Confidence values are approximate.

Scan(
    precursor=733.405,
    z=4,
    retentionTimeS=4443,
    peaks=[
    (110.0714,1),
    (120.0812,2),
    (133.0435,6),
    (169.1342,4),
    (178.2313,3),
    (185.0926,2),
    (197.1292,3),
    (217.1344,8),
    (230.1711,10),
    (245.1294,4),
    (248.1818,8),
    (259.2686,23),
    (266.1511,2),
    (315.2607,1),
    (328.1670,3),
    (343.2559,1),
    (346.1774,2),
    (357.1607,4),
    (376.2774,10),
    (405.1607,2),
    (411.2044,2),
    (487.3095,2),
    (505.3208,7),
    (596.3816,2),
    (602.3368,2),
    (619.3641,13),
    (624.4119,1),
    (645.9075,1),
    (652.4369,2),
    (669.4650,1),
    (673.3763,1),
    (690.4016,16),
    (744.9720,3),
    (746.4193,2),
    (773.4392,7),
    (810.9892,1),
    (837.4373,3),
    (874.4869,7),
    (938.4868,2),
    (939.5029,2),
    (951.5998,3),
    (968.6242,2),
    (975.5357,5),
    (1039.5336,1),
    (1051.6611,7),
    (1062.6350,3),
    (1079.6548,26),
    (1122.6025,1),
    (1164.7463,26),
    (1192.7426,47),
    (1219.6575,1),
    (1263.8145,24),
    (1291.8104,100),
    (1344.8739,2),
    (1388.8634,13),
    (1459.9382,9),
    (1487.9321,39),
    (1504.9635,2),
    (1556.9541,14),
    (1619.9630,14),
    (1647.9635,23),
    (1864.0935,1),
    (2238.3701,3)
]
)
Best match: [TMT6plex]-IGIRPGQQIVPVC[Carbamidomethyl]PFTTM[Oxidation]ANEK[TMT6plex] - 99%
PTMs: a TMT 6/10/11-plex tag on the N-terminus, carbamidomethylation on C13, oxidation on M18 and a TMT 6/10/11-plex tag on K22; Intensity explained: 86%; Bonds covered: 16 of 21; Protein match: Putative aminopeptidase YtoP (ytoP, O34924); Taxon: Bacillus subtilis; Measured neutral mass: 2929.591 Da; Residues the ladder does not order: G2-R4, P5-Q7, P14-F15
Identified fragments: 120.0812: Imm-F | 133.0435: Imm-C(cam) | 169.1342: internal-VP-CO | 197.1292: internal-VP | 217.1344: internal-PF-CO | 230.1711: tag ion | 245.1294: internal-PF | 315.2607: a1 | 328.1670: internal-PFT-H2O | 343.2559: b1 | 346.1774: internal-PFT | 357.1607: internal-PVC[Carbamidomethyl] | 376.2774: y1 | 405.1607: internal-C[Carbamidomethyl]PF | 487.3095: y2-H2O | 505.3208: y2 | 602.3368: y3-NH3 | 619.3641: y3 | 652.4369: b4-NH3 | 669.4650: b4 | 673.3763: y4-NH3 | 690.4016: y4 | 773.4392: y5-CH4SO | 837.4373: y5 | 874.4869: y6-CH4SO | 938.4868: y6 | 951.5998: b7 | 975.5357: y7-CH4SO | 1039.5336: y7 | 1051.6611: a8 | 1062.6350: b8-NH3 | 1079.6548: b8 | 1122.6025: y8-CH4SO | 1164.7463: a9 | 1192.7426: b9 | 1219.6575: y9-CH4SO | 1263.8145: a10 | 1291.8104: b10 | 1388.8634: b11 | 1459.9382: a12 | 1487.9321: b12 | 1619.9630: a13 | 1647.9635: b13

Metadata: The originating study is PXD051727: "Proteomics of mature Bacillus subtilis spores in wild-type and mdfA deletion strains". Organism: Bacillus subtilis PY79. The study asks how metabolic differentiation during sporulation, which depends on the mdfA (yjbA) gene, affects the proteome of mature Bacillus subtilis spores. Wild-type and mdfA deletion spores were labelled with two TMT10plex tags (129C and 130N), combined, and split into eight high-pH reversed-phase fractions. Proteins were cut into peptides with trypsin. The instrument used was Orbitrap Fusion.